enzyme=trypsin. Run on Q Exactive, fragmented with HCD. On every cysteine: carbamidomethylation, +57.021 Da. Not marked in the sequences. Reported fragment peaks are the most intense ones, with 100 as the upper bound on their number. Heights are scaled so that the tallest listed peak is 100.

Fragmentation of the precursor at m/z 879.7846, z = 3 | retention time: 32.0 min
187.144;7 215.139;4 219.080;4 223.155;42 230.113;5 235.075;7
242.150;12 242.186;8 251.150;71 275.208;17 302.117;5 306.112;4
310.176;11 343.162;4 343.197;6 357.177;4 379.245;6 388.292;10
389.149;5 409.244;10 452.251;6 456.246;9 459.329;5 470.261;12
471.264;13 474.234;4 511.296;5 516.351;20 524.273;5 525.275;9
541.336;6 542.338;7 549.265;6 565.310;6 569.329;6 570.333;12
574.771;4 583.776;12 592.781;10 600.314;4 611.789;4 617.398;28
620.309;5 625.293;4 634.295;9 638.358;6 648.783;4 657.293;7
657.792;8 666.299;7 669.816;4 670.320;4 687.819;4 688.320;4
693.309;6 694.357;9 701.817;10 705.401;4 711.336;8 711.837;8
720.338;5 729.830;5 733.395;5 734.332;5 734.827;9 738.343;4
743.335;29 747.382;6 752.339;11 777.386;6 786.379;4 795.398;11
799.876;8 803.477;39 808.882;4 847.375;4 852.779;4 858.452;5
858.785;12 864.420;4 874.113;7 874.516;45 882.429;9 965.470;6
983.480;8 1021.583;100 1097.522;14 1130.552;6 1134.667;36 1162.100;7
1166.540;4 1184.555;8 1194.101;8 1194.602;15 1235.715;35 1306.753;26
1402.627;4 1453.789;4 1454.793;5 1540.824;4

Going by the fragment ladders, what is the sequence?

Precursor m/z = 879.7846, charge = 3+, neutral mass = 2636.332 Da.

y series from the C-terminal end, starting value H2O + H+ (19.018):
y2 275.208: +256.190 = possibly K + K
y3 388.292: +113.084 = L/I
y4 459.329: +71.037 = A
y5 516.351: +57.022 = G
y6 617.398: +101.047 = T
y7 803.477: +186.079 = W
y8 874.516: +71.039 = A
y9 1021.583: +147.067 = F
y10 1134.667: +113.084 = L/I
y11 1235.715: +101.048 = T
y12 1306.753: +71.038 = A
y13 1453.789: +147.036 = M(+15.99)
y14 1540.824: +87.035 = S
MH+ - last y ion: 1096.52 = a gap, left open

The b-ion series, read from the N-terminus, with a start of 1.007 (one proton):
b2 251.150: +250.143 = possibly H + L/I
b3 379.245: +128.095 = K
b(n) 565.310: +186.065 = possibly W, or A + D, or E + G
b(n) 694.357: +129.047 = E
b(n) 795.398: +101.041 = T
b(n) 882.429: +87.031 = S
b(n) 983.480: +101.051 = T
b(n) 1097.522: +114.042 = N
b(n) 1184.555: +87.033 = S
b(n) 1402.627: +218.072 = possibly A + M(+15.99), or M + S

Together the steps give [250.143 Da]K[186.065 Da]ETSTNSM[Oxidation]ATLFAWTGAL[256.190 Da], with each open stretch written as its mass. L stands for leucine or isoleucine, which have the same mass.

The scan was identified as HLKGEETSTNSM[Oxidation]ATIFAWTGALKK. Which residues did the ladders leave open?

HL weighs 250.143, for the gap of 250.143.
GE weighs 186.064, for the gap of 186.065.
KK weighs 256.190, for the gap of 256.190.
The whole peptide comes to 2636.327 Da, against 2636.332 measured.

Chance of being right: 99%
Annotated peaks: [(1021.583, "y9"), (251.150, "b2"), (874.516, "y8"), (223.155, "a2"), (803.477, "y7"), (1134.667, "y10"), (1235.715, "y11"), (743.335, "b14-H2O++"), (617.398, "y6"), (1306.753, "y12"), (516.351, "y5"), (275.208, "y2"), (1194.602, "y22++ 13C"), (1097.522, "b10"), (583.776, "b11-H2O++"), (242.150, "int GAL"), (858.785, "precursor-CH4SO+++ 13C"), (795.398, "b7"), (752.339, "b14++"), (592.781, "b11++"), (701.817, "b13++"), (388.292, "y3"), (882.429, "b8"), (694.357, "b6"), (657.792, "b12-NH3++"), (242.186, "int LK"), (1194.101, "y22++"), (983.480, "b9"), (1184.555, "b11"), (799.876, "b15-H2O++"), (666.299, "b12++"), (1162.100, "y22-CH4SO++"), (874.113, "precursor-NH3+++"), (235.075, "int SM[Oxidation]"), (657.293, "b12-H2O++"), (187.144, "int TI-CO"), (379.245, "b3"), (965.470, "b9-H2O"), (693.309, "b13-NH3++"), (565.310, "b5"), (777.386, "b7-H2O"), (343.197, "int TGAL"), (549.265, "b10++"), (858.452, "precursor-CH4SO+++"), (511.296, "y9++"), (459.329, "y4"), (230.113, "int TGA"), (1454.793, "y13 13C"), (219.080, "int M[Oxidation]A"), (1540.824, "y14"), (215.139, "int TI"), (808.882, "b15++"), (1166.540, "b11-H2O"), (864.420, "b8-H2O"), (1402.627, "b13"), (1453.789, "y13"), (306.112, "int SM[Oxidation]A")]